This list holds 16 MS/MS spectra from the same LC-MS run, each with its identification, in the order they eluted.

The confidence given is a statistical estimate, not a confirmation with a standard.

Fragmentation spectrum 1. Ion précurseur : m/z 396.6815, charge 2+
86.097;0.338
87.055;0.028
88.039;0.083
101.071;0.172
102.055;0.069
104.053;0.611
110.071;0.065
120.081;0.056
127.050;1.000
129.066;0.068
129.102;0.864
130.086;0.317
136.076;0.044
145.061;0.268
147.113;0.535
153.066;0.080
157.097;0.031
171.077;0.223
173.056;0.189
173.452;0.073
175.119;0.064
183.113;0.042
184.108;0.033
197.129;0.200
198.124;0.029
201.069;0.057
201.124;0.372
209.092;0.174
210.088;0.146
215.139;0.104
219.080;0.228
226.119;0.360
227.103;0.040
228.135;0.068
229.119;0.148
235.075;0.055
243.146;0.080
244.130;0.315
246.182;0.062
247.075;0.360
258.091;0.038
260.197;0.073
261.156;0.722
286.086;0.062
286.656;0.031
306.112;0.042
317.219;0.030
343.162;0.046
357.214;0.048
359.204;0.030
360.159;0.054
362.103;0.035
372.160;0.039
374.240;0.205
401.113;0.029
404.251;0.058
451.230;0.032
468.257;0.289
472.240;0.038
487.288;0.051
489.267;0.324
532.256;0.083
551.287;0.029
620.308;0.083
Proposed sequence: GDMDINK
Confidence: almost certain
Chemical formula: C31H53N9O13S; Protein's organism: Fusobacterium nucleatum; Stretches of unproven order: G1-D2
What each peak is:
ion	m/z
Imm-L/I	86.097
Imm-N	87.055
Imm-D	88.039
Imm-M	104.053
y1-H2O	129.102
y1-NH3	130.086
a2	145.061
y1	147.113
b2	173.056
y2-H2O	243.146
y2-NH3	244.130
y2	261.156
b3-H2O	286.086
int. DIN	343.162
y3-NH3	357.214
int. MDI	360.159
int. DMD	362.103
y3	374.240
b4-H2O	401.113
y4-NH3	472.240
y4	489.267
y5	620.308

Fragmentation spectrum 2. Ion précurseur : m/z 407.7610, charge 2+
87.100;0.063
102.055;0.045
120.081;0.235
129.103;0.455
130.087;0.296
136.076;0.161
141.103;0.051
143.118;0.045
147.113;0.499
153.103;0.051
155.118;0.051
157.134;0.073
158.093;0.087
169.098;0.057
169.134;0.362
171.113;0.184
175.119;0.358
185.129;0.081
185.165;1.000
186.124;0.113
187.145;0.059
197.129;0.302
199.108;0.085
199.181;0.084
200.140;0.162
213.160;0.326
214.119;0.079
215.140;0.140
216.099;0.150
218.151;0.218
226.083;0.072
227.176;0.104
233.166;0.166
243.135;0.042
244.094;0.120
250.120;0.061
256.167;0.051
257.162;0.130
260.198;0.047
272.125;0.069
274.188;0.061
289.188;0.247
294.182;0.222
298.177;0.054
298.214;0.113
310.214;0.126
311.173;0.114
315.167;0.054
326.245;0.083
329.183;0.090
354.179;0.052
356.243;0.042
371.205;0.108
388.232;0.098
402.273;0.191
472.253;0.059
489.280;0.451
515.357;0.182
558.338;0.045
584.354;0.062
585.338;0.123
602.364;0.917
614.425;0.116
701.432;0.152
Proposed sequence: LVITNVR
Confidence: almost certain
Chemical formula: C36H67N11O10; Protein's organism: Fusobacterium nucleatum; Stretches of unproven order: none
What each peak is:
ion	m/z
y1-NH3	158.093
y1	175.119
a2	185.165
b2	213.160
y2-NH3	257.162
y2	274.188
int. ITN-H2O	311.173
int. TNV	315.167
b3	326.245
int. ITN	329.183
y3-NH3	371.205
y3	388.232
y4-NH3	472.253
y4	489.280
y5-H2O	584.354
y5-NH3	585.338
y5	602.364
y6	701.432
Likely interfering peptide: TPVILAAK (2+, m/z 406.77): y1 147.113, b2 199.108, y2 218.151, y3 289.188, b3 298.177, y4 402.273, y5 515.357, y6 614.425

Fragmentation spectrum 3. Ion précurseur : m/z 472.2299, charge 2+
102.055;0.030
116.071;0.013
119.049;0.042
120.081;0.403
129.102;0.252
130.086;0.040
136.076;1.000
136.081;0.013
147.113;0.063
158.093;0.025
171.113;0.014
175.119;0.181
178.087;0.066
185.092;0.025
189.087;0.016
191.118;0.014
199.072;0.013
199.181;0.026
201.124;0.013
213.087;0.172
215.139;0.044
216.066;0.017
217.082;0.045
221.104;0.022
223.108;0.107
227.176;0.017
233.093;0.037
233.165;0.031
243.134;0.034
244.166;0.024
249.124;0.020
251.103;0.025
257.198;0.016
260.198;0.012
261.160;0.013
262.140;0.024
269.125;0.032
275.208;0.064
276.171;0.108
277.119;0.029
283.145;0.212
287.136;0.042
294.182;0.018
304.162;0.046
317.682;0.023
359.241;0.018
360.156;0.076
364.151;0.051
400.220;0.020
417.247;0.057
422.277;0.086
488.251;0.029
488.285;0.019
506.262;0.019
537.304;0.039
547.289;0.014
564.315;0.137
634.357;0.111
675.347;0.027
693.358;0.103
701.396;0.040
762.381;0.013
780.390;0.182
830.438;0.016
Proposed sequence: YSEFIER
Confidence: almost certain
Chemical formula: C43H62N10O14; Protein's organism: Fusobacterium nucleatum; Stretches of unproven order: none
What each peak is:
ion	m/z
Imm-E	102.055
Imm-F	120.081
Imm-Y	136.076
y1-NH3	158.093
y1	175.119
int. SE-CO	189.087
int. SE-H2O	199.072
int. IE-CO	215.139
int. SE	217.082
a2	223.108
b2-H2O	233.093
int. FI-CO	233.165
int. IE	243.134
int. EF-CO	249.124
b2	251.103
int. FI	261.160
int. EF	277.119
y2-NH3	287.136
y2	304.162
int. SEF	364.151
y3-NH3	400.220
y3	417.247
y4-NH3	547.289
y4	564.315
y5-H2O	675.347
y5	693.358
y6-H2O	762.381
y6	780.390

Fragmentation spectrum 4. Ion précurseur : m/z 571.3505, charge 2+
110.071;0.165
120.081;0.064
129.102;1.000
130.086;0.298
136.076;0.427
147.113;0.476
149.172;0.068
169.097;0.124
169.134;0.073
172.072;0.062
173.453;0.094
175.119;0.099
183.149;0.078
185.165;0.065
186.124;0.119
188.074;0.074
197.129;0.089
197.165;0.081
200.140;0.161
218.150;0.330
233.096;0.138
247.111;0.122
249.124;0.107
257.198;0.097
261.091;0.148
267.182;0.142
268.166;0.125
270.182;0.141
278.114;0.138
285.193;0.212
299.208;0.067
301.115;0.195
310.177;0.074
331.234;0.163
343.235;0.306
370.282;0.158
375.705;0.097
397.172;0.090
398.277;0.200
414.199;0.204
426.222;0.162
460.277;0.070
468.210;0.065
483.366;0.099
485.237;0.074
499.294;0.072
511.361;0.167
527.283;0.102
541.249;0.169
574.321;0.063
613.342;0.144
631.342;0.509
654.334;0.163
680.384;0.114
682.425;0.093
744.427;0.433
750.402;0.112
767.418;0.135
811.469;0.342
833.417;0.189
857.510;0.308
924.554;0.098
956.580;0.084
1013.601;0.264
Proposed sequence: KGVLIGNELAK
Confidence: almost certain
Chemical formula: C51H92N14O15; Protein's organism: Fusobacterium nucleatum; Stretches of unproven order: none
What each peak is:
ion	m/z
y1-H2O	129.102
y1-NH3	130.086
y1	147.113
b2-NH3	169.097
int. GN	172.072
b2	186.124
y2-H2O	200.140
y2	218.150
a3	257.198
b3-H2O	267.182
b3-NH3	268.166
int. GVL	270.182
b3	285.193
int. GNE	301.115
y3	331.234
a4	370.282
b4	398.277
int. IGNE	414.199
y4	460.277
a5	483.366
b5	511.361
y5	574.321
y6	631.342
b7	682.425
y7	744.427
b8	811.469
y8	857.510
b9	924.554
y9	956.580
y10	1013.601

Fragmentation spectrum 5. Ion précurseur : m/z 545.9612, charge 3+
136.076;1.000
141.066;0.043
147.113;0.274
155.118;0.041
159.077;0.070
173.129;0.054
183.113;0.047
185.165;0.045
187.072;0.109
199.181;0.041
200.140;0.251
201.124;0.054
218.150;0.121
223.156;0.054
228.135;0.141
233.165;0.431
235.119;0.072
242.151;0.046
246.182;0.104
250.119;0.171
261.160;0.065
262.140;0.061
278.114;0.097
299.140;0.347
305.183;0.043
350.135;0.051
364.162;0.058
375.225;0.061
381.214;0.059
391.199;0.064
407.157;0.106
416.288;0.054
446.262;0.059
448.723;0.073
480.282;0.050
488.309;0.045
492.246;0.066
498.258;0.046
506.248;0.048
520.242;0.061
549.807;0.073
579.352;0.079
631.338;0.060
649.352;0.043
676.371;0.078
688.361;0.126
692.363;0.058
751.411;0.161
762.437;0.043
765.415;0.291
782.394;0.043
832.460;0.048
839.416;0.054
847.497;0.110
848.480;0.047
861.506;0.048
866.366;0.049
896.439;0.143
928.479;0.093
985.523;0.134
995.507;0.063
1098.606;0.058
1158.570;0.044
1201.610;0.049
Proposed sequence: FINYIHRPDVYAK
Confidence: almost certain
Chemical formula: C78H114N20O19; Protein's organism: Fusobacterium nucleatum; Stretches of unproven order: F1-I2, H6-R7, P8-D9
What each peak is:
ion	m/z
Imm-Y	136.076
y1	147.113
y2-H2O	200.140
y2-NH3	201.124
y2	218.150
a2	233.165
b2	261.160
y3	381.214
int. INY	391.199
y4	480.282
int. HRPD	506.248
y9++	549.807
y10++	631.338
y11++	688.361
y6	692.363
y8	985.523
y9	1098.606
Likely interfering peptide: YYGEYGIVK (2+, m/z 546.27): y2 246.182, y4 416.288, y5 579.352, y7 765.415, y8 928.479

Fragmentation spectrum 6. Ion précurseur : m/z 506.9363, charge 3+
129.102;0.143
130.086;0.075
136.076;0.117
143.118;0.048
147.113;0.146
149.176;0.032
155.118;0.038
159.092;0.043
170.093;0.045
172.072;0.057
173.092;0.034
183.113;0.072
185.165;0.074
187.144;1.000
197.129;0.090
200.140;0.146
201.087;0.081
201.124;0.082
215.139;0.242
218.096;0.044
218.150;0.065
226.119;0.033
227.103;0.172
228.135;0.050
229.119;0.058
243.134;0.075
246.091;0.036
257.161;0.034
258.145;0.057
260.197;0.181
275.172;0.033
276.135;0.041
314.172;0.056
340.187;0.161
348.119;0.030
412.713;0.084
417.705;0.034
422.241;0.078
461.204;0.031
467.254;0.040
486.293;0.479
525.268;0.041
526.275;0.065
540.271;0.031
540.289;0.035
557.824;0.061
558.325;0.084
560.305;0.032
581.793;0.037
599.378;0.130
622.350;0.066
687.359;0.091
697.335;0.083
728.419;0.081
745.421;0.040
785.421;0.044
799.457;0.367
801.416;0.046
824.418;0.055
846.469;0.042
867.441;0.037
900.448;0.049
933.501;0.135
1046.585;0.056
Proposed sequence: NLNMLSTALREEK
Confidence: highly likely
Chemical formula: C63H111N19O22S; Protein's organism: Fusobacterium nucleatum; Stretches of unproven order: N1-L2, N3-M4, A8-E12
What each peak is:
ion	m/z
y1-H2O	129.102
y1-NH3	130.086
y1	147.113
a2	200.140
b2	228.135
y2-H2O	258.145
y8++	467.254
y6	745.421
y7	846.469
y8	933.501
y9	1046.585

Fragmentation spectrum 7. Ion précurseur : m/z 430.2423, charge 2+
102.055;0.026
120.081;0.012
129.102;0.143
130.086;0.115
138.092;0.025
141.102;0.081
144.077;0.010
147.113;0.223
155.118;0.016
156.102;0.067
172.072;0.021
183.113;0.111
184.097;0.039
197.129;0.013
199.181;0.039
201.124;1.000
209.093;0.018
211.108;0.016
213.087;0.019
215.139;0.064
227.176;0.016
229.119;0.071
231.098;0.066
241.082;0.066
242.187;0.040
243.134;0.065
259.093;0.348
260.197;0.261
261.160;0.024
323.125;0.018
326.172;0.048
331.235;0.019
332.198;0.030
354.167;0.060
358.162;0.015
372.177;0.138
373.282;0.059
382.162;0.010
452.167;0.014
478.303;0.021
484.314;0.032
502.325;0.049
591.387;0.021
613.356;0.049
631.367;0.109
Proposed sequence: DLEEILK
Confidence: highly likely
Chemical formula: C38H66N8O14; Protein's organism: Fusobacterium nucleatum; Stretches of unproven order: D1-L2
What each peak is:
ion	m/z
Imm-E	102.055
y1-H2O	129.102
y1-NH3	130.086
y1	147.113
int. IL-CO	199.181
a2	201.124
b2-H2O	211.108
int. LE-CO	215.139
int. IL	227.176
b2	229.119
int. EE-CO	231.098
int. EE-H2O	241.082
y2-H2O	242.187
int. LE	243.134
int. EE	259.093
y2	260.197
int. LEE-H2O	354.167
b3	358.162
int. LEE	372.177
y3	373.282
y4-H2O	484.314
y4	502.325
y5-H2O	613.356
y5	631.367

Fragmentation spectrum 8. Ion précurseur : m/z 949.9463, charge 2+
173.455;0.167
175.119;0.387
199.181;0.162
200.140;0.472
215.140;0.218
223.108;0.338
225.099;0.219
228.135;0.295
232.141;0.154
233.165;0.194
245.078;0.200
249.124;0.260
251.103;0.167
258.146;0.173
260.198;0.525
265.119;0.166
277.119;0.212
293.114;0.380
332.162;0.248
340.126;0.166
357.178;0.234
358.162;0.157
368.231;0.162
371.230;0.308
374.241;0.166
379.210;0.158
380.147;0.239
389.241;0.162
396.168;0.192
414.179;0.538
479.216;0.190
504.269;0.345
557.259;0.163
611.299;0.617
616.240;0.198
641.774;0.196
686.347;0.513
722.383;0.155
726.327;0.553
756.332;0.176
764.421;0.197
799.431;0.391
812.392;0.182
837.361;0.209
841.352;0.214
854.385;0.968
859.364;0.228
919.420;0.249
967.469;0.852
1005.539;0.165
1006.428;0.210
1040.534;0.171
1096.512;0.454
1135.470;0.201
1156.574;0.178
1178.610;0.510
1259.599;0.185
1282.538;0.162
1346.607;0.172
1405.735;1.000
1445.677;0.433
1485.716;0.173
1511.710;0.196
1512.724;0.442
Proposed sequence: FEHSDKDFEFIDEIK
Confidence: almost certain
Chemical formula: C87H123N19O29; Protein's organism: Fusobacterium nucleatum; Stretches of unproven order: F1-E2, S4-D5, K6-D7, I14-K15
What each peak is:
ion	m/z
a2	249.124
y2	260.198
b2	277.119
int. HSD	340.126
int. IDE	358.162
y3-H2O	371.230
y3	389.241
b3-H2O	396.168
b3	414.179
y4	504.269
b5	616.240
b10++	641.774
b6-H2O	726.327
y6	764.421
b7-H2O	841.352
b7	859.364
b8	1006.428
y8	1040.534
b9	1135.470
b10	1282.538
y12	1485.716

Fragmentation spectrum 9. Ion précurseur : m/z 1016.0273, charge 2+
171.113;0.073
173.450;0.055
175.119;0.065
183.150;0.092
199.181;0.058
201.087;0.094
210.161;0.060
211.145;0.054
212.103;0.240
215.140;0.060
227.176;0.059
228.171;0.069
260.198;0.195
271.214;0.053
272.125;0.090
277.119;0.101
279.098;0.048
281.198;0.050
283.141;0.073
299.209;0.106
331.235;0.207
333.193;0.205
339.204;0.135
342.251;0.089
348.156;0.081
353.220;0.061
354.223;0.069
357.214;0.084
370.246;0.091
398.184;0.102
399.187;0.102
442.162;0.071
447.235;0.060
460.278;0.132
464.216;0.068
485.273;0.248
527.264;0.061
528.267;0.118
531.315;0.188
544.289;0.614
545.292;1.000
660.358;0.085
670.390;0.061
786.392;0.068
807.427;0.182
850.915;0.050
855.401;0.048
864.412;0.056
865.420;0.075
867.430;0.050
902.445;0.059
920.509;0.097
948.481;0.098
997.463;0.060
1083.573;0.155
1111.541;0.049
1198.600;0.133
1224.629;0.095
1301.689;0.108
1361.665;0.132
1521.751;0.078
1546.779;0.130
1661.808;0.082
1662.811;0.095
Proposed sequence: KVAADGKYDYIFEAEALK
Confidence: almost certain
Chemical formula: C94H143N21O29; Protein's organism: Fusobacterium nucleatum; Stretches of unproven order: K1-V2, G6-K7, L17-K18
What each peak is:
ion	m/z
b2-H2O	210.161
b2-NH3	211.145
b2	228.171
y2	260.198
a3	271.214
int. AEA	272.125
b3-H2O	281.198
b3	299.209
y3	331.235
a4	342.251
int. FEA	348.156
b4-NH3	353.220
b4	370.246
int. YDY	442.162
y4	460.278
int. DGKY	464.216
b5	485.273
y5	531.315
y6	660.358
b7	670.390
b14++	786.392
y7	807.427
b15++	850.915
y16++	902.445
y8	920.509
b9	948.481
y9	1083.573
b10	1111.541
y10	1198.600
b11	1224.629
y11	1361.665
y13	1546.779
y14	1661.808
y14 iso1	1662.811

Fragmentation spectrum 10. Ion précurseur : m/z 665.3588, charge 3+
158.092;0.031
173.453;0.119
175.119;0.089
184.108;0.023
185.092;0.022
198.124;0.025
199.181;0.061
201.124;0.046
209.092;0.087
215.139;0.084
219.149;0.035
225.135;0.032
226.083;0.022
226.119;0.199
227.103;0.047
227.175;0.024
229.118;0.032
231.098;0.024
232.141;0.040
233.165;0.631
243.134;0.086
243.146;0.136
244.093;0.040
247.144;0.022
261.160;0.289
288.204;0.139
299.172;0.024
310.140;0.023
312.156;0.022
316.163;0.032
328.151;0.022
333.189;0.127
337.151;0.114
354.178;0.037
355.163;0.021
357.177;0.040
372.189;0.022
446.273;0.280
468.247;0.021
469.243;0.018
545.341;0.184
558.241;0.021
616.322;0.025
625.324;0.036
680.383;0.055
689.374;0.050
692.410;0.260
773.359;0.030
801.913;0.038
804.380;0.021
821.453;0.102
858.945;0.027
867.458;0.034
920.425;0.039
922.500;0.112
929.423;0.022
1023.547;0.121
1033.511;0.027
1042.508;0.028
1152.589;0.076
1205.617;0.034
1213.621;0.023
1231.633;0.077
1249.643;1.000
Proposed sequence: FLIENKPETTEFVLTGR
Confidence: almost certain
Chemical formula: C91H144N22O28; Protein's organism: Fusobacterium nucleatum; Stretches of unproven order: F1-L2, I3-N5
What each peak is:
ion	m/z
y1-NH3	158.092
y1	175.119
int. LI-CO	199.181
int. PE-H2O	209.092
int. LT	215.139
int. FV-CO	219.149
int. EN-H2O	226.083
int. PE	227.103
int. LI	227.175
int. ET	231.098
y2	232.141
a2	233.165
int. IE	243.134
int. NK	243.146
int. EN	244.093
int. FV	247.144
b2	261.160
int. PET-H2O	310.140
y3-NH3	316.163
int. PET	328.151
y3	333.189
int. ENK-H2O	354.178
int. IEN	357.177
int. ENK	372.189
y4	446.273
int. ENKP	469.243
y5	545.341
int. PETTE	558.241
y11-H2O++	616.322
y11++	625.324
y12++	689.374
y6	692.410
y14-H2O++	801.913
y7	821.453
y15-NH3++	858.945
y15++	867.458
y8	922.500
y9	1023.547
y10	1152.589
y11-H2O	1231.633
y11	1249.643

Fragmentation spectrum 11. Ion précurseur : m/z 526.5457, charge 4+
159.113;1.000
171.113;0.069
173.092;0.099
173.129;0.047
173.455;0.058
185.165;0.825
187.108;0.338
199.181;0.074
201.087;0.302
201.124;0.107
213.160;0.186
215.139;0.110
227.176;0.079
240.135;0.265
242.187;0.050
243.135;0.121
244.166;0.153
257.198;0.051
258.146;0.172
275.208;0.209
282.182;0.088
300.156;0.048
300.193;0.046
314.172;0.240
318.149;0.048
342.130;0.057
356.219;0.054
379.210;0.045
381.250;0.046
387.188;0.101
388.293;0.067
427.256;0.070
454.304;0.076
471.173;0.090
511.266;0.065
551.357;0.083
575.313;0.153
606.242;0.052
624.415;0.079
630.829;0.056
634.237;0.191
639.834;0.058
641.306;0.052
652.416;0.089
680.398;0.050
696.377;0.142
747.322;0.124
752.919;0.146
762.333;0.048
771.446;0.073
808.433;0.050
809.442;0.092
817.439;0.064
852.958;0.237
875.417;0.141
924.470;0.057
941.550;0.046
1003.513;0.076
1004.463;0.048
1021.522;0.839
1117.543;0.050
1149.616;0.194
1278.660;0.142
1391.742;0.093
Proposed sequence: VISVAEILEKPDEEYIKK
Confidence: almost certain
Chemical formula: C96H159N21O31; Protein's organism: Fusobacterium nucleatum; Stretches of unproven order: V1-I2
What each peak is:
ion	m/z
int. SV-CO	159.113
int. VA	171.113
int. AE-CO	173.092
int. IS-CO	173.129
a2	185.165
int. SV	187.108
int. IL-CO	199.181
int. AE	201.087
int. IS	201.124
b2	213.160
int. EI-CO	215.139
int. IL	227.176
int. EK-H2O	240.135
int. IK	242.187
int. EI	243.135
y2-H2O	257.198
int. EK	258.146
y2	275.208
b3-H2O	282.182
int. VAE	300.156
b3	300.193
int. AEI	314.172
int. PDE	342.130
int. EIL	356.219
b4-H2O	381.250
int. SVAE	387.188
y3	388.293
int. AEIL	427.256
int. PDEE	471.173
y8++	511.266
y4	551.357
y9++	575.313
y10-H2O++	630.829
int. PDEEY	634.237
y10++	639.834
y5	680.398
y11++	696.377
int. PDEEYI	747.322
y12++	752.919
y13-H2O++	808.433
y6	809.442
y13++	817.439
y14++	852.958
y7	924.470
y8-H2O	1003.513
y8	1021.522
y9	1149.616
y10	1278.660
y11	1391.742

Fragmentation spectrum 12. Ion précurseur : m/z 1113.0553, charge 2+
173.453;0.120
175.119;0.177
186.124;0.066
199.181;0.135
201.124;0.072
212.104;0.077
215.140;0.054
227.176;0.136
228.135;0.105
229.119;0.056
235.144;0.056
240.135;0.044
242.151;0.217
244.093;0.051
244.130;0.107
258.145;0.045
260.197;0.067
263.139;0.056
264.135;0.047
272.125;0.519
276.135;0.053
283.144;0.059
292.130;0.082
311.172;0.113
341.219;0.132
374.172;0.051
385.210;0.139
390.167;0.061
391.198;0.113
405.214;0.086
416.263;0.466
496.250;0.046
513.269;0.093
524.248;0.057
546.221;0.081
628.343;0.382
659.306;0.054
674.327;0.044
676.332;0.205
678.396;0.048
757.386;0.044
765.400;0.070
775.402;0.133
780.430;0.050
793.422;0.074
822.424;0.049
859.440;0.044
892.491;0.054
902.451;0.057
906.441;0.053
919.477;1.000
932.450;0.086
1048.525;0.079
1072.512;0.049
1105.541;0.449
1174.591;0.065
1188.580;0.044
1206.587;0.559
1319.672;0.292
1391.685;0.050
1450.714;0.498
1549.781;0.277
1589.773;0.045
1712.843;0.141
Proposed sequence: DGVIQYVMLTGEPGHPDAVAR
Confidence: almost certain
Chemical formula: C97H153N27O31S; Protein's organism: Fusobacterium nucleatum; Stretches of unproven order: D1-V3, P16-D17, A18-A20
What each peak is:
ion	m/z
y1	175.119
int. LT	215.140
int. YV-CO	235.144
int. IQ	242.151
a3	244.130
int. YV	263.139
int. QY-CO	264.135
b3	272.125
int. QY	292.130
int. VIQ	341.219
b4	385.210
int. QYV	391.198
int. IQY	405.214
y4	416.263
b5	513.269
y6	628.343
b6-NH3	659.306
b6	676.332
b7-H2O	757.386
y7	765.400
b7	775.402
y8	822.424
y9-NH3	902.451
b8	906.441
y9	919.477
y10	1048.525
y11	1105.541
y12-H2O	1188.580
y12	1206.587
y13	1319.672
y14	1450.714
y15	1549.781
y16	1712.843

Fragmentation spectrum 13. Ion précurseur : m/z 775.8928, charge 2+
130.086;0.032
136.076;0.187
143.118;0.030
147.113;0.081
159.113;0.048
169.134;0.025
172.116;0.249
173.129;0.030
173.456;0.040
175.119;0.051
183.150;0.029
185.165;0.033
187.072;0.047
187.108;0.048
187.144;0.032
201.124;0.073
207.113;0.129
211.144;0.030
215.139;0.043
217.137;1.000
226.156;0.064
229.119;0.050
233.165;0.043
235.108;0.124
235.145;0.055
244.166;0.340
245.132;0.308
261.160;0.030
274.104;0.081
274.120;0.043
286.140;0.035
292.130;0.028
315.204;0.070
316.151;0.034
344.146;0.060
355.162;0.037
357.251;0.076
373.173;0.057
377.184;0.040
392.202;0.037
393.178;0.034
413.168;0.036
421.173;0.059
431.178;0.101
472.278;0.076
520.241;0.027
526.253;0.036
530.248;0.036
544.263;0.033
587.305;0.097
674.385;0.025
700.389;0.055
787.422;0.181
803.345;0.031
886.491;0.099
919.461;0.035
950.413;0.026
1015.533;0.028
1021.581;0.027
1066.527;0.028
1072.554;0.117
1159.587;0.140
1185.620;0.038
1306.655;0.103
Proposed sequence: MIFSGEVSIDDLPK
Confidence: almost certain
Chemical formula: C69H111N15O23S; Protein's organism: Fusobacterium nucleatum; Stretches of unproven order: M1-I2
What each peak is:
ion	m/z
y1-NH3	130.086
y1	147.113
int. VS-CO	159.113
int. SI-CO	173.129
int. LP-CO	183.150
int. GE	187.072
int. VS	187.108
int. SI	201.124
int. FS-CO	207.113
int. LP	211.144
a2	217.137
y2-H2O	226.156
int. EV	229.119
int. IF-CO	233.165
int. FS	235.108
y2	244.166
b2	245.132
int. IF	261.160
int. SGE	274.104
int. FSG-H2O	274.120
int. GEV	286.140
int. FSG	292.130
int. EVS	316.151
int. IDD	344.146
y3	357.251
int. SGEV	373.173
b3	392.202
int. FSGE	421.173
int. SIDD	431.178
y4	472.278
y5	587.305
y6	700.389
y7	787.422
y8	886.491
y9	1015.533
y10	1072.554
y11	1159.587
y12	1306.655

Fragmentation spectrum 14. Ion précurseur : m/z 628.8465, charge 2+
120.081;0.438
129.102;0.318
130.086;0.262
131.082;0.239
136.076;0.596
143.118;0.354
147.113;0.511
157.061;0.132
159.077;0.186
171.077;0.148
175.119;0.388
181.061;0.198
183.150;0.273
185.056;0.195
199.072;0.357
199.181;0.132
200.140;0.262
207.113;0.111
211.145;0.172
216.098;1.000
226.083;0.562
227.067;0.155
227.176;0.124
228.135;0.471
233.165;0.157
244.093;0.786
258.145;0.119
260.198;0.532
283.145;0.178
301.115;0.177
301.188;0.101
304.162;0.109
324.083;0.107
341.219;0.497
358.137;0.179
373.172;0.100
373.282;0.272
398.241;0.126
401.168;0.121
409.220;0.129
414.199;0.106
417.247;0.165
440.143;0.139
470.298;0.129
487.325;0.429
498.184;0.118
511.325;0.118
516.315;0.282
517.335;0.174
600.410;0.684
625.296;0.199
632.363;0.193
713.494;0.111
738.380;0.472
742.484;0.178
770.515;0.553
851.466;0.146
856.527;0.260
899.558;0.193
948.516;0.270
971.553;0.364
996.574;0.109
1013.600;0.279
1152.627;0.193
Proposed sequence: NENEGILNLLK
Confidence: almost certain
Chemical formula: C54H93N15O19; Protein's organism: Fusobacterium nucleatum; Stretches of unproven order: N1-E2
What each peak is:
ion	m/z
y1-H2O	129.102
y1-NH3	130.086
y1	147.113
a2	216.098
b2-H2O	226.083
b2-NH3	227.067
b2	244.093
y2	260.198
int. NEG	301.115
int. ILN	341.219
b3	358.137
y3	373.282
int. GILN	398.241
int. NEGI	414.199
y4-NH3	470.298
y4	487.325
y5	600.410
y6	713.494
y7	770.515
y8	899.558
y9-NH3	996.574
y9	1013.600

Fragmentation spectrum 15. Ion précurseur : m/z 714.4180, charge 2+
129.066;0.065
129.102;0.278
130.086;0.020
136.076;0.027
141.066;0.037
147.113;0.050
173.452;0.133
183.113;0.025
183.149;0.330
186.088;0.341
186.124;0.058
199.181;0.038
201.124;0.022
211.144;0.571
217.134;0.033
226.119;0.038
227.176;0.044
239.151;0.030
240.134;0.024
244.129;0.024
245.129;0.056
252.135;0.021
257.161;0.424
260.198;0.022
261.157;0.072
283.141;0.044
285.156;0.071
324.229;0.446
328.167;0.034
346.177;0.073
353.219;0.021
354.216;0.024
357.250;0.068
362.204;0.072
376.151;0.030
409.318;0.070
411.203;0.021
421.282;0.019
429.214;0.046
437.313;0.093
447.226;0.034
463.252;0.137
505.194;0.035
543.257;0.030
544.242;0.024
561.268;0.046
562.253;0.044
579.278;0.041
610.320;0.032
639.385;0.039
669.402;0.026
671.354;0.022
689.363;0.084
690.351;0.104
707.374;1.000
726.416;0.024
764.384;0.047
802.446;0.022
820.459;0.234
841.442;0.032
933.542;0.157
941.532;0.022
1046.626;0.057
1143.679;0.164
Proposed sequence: AGGVPLIIPFTTNK
Confidence: almost certain
Chemical formula: C67H110N16O18; Protein's organism: Fusobacterium nucleatum; Stretches of unproven order: A1-G2
What each peak is:
ion	m/z
b2	129.066
y1-H2O	129.102
y1-NH3	130.086
y1	147.113
int. PL-CO	183.149
b3	186.088
int. LI-CO	199.181
int. PL	211.144
int. PF-CO	217.134
int. LI	227.176
y2-NH3	244.129
int. PF	245.129
a4	257.161
y2	261.157
b4	285.156
int. PLI	324.229
int. PFT-H2O	328.167
int. PFT	346.177
y3	362.204
int. PLII	437.313
int. PFTT	447.226
y4	463.252
int. PFTTN	561.268
y5	610.320
y6-H2O	689.363
y6-NH3	690.351
y6	707.374
y7-H2O	802.446
y7	820.459
y8	933.542
y9	1046.626
y10	1143.679

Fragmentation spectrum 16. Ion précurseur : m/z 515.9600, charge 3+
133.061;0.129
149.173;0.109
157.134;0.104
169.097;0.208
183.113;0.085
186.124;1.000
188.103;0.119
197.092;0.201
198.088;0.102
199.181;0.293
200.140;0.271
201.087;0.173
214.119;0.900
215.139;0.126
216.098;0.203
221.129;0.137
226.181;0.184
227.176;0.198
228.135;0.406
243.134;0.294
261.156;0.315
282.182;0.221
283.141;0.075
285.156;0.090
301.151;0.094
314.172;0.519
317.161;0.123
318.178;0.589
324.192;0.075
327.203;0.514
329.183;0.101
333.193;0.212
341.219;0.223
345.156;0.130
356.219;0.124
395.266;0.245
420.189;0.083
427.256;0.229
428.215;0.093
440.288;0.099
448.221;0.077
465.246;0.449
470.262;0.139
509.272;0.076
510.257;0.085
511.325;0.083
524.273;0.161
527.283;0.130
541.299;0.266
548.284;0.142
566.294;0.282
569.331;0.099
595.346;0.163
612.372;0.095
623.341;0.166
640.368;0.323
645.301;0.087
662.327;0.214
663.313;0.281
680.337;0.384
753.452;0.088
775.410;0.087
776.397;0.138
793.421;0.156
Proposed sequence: VNLLEAIINTFGKN
Confidence: almost certain
Chemical formula: C70H116N18O21; Protein's organism: Fusobacterium nucleatum; Stretches of unproven order: V1-N2
What each peak is:
ion	m/z
y1	133.061
a2	186.124
int. NT-CO	188.103
b2-NH3	197.092
int. NT-H2O	198.088
int. LL-CO	199.181
int. NL-CO	200.140
int. EA	201.087
b2	214.119
int. LE-CO	215.139
int. NT	216.098
int. LL	227.176
int. NL	228.135
int. LE	243.134
y2	261.156
y3-NH3	301.151
int. LEA	314.172
y3	318.178
b3	327.203
int. INT	329.183
int. FGK	333.193
int. NLL	341.219
int. LLE	356.219
int. NTFG	420.189
int. LLEA	427.256
b4	440.288
y4-NH3	448.221
y4	465.246
int. NLLE	470.262
y5-H2O	548.284
y5	566.294
b5	569.331
a6	612.372
b6-NH3	623.341
b6	640.368
y6-H2O	662.327
y6-NH3	663.313
y6	680.337
b7	753.452
y7-H2O	775.410
y7-NH3	776.397
y7	793.421

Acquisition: Species: Fusobacterium nucleatum subsp. nucleatum ATCC 23726. enzyme=trypsin. Acquisition details: instrument Orbitrap Fusion, fragmentation HCD.